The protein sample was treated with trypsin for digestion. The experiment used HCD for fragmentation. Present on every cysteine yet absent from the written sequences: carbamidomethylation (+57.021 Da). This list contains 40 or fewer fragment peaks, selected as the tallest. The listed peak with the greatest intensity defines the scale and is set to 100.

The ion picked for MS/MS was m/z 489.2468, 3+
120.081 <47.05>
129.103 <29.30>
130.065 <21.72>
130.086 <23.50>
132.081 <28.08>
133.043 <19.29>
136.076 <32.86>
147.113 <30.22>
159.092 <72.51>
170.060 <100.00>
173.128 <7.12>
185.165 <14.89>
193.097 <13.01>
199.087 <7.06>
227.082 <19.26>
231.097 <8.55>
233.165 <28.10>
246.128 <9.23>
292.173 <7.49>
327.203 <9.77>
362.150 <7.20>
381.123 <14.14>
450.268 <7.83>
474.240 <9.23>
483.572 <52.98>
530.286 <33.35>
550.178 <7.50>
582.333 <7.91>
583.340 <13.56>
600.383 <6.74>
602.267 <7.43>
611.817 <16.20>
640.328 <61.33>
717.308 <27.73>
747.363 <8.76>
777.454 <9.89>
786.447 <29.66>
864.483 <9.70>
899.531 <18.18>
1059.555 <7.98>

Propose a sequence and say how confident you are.
WGYCLGERPTVK
Probability correct: 99%
Not ruled out: n/a

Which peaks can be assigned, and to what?
159.092 immonium W | 640.328 y11²⁺ | 483.572 precursor-NH3³⁺ | 530.286 y9²⁺ | 136.076 immonium Y | 147.113 y1 | 786.447 y7 | 129.103 y1-H2O | 130.086 y1-NH3 | 133.043 immonium C(cam) | 899.531 y8 | 611.817 y10²⁺ | 381.123 int GYC | 1059.555 y9 | 450.268 y8²⁺ | 602.267 b10-NH3²⁺ | 600.383 y5